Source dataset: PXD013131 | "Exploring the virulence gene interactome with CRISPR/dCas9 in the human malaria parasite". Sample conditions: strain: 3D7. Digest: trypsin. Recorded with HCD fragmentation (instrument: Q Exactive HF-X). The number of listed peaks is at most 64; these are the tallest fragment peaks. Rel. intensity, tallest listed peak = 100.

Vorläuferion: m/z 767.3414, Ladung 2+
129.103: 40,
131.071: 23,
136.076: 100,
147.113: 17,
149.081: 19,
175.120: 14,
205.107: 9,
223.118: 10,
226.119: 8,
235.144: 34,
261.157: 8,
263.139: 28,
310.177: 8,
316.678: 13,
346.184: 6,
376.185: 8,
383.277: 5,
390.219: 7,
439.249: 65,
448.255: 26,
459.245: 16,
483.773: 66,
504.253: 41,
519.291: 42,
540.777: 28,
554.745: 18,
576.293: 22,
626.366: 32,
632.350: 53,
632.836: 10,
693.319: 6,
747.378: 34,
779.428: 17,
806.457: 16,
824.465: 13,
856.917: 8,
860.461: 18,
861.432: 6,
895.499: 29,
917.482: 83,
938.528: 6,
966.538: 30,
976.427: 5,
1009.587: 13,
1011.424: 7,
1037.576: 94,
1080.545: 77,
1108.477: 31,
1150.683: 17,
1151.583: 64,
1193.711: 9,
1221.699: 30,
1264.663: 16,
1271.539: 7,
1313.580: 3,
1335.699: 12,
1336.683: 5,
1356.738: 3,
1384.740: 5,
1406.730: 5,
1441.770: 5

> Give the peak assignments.
y1-H2O	129.10
Y immonium	136.08
y1	147.11
a2	235.14
y3	261.16
b2	263.14
y4	376.19
y10²⁺	554.75
y9	1011.42
y10	1108.48
y11	1271.54

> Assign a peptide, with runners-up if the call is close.
VYYPDDEYIDGGK
Reliability: 99%

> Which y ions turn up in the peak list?
y1, y3, y4, y9, y10 and y11.

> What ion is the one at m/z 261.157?
It is y3 at m/z 261.157: the last 3 residues (GGK), charge 1+.

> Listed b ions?
b2.